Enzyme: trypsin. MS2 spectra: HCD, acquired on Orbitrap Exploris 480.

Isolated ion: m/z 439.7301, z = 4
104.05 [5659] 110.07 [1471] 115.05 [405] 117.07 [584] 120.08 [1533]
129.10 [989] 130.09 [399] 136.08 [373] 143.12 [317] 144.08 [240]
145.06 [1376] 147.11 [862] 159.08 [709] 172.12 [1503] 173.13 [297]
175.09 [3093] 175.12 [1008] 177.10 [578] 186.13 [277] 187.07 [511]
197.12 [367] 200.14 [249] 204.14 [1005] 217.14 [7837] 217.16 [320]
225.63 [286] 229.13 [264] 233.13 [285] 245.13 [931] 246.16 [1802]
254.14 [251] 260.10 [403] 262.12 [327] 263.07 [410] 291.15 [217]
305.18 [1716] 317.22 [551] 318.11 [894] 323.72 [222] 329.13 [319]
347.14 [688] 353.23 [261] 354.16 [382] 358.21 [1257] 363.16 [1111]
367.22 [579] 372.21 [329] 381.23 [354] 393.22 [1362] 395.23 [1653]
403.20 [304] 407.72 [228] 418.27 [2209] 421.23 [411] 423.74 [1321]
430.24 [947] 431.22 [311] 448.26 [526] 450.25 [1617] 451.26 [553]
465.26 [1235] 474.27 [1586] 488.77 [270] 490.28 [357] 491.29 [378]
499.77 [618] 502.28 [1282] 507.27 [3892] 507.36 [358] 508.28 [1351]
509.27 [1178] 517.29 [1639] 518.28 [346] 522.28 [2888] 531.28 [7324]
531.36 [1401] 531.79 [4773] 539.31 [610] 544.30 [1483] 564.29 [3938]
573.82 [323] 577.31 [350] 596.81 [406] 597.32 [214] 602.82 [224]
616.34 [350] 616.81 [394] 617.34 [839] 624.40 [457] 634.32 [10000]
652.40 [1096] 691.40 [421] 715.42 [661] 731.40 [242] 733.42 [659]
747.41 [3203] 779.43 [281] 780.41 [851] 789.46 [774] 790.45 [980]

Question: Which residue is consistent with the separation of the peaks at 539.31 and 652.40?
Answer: Difference 113.09, in line with leucine or isoleucine (L/I) (residue mass 113.08).

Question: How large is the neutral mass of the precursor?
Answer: 1754.891 Da [(m/z − 1.00728) × 4].

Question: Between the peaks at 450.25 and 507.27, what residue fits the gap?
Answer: Gap: 57.02 | Match: glycine (G) | Residue mass: 57.02

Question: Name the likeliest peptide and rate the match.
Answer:
1. RPVWLHGTNMGGGFAR [99%]

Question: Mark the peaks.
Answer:
104.05 M immonium
110.07 H immonium
120.08 F immonium
175.12 y1
197.12 y3++
225.63 y4++
229.13 y2-NH3
246.16 y2
254.14 y5++
329.13 TNM-H2O internal
347.14 TNM internal
353.23 b3
393.22 y3
395.23 b6++
423.74 b7++
450.25 y4
465.26 b8-H2O++
474.27 b8++
507.27 y5
522.28 b4-NH3
539.31 b4
564.29 y6
596.81 b10++
616.81 b11-NH3++
624.40 a5
652.40 b5
789.46 b6

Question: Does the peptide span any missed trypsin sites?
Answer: Missed cleavages: none.

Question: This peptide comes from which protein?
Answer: Pyruvate formate lyase-activating protein (Dvul_0572, A0A0H3A7Y7, Nitratidesulfovibrio vulgaris), residues 63 to 78.

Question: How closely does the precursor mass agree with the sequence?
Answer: Calculated m/z 439.7270 implies an error of +7.1 ppm.